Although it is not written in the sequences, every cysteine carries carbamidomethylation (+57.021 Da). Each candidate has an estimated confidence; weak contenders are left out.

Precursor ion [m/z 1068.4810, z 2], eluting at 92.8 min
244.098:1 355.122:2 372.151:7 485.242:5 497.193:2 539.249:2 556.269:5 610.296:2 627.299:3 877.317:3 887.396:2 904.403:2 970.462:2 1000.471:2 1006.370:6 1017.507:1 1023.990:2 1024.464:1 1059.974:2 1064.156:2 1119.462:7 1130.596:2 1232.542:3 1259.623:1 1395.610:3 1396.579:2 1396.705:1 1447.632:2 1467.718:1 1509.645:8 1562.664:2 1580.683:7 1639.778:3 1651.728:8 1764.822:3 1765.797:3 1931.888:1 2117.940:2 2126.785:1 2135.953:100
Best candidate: NEQLAANYLLEHAGDYEDA
Estimated confidence: 0.99
Modifications: none
Chemical formula: C92H134N24O35
Calculated mass: 2134.9443 Da
Precursor error: +1.5 ppm
Matched intensity: 90%
Cleavages seen: 13 of 18
Stretches of unproven order: N1-Q3, G14-D15, Y16-E17, D18-A19
Peak identities: b3-NH3 (355.122), b3 (372.151), b4 (485.242), y4 (497.193), b5-NH3 (539.249), b5 (556.269), b6 (627.299), y8 (877.317), b8-NH3 (887.396), b8 (904.403), b9-NH3 (1000.471), y9 (1006.370), b9 (1017.507), prec-NH3++ (1059.974), y10 (1119.462), b10 (1130.596), y11 (1232.542), b11 (1259.623), y12 (1395.610), b12 (1396.705), b13 (1467.718), y13 (1509.645), y14-H2O (1562.664), y14 (1580.683), b15 (1639.778), y15 (1651.728), y16 (1764.822), b17 (1931.888), prec (2135.953)

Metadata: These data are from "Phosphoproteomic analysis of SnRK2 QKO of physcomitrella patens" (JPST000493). The sample: organism: Physcomitrella patens. Proteins were proteolysed with trypsin. Tandem mass spectra were obtained on TripleTOF 5600.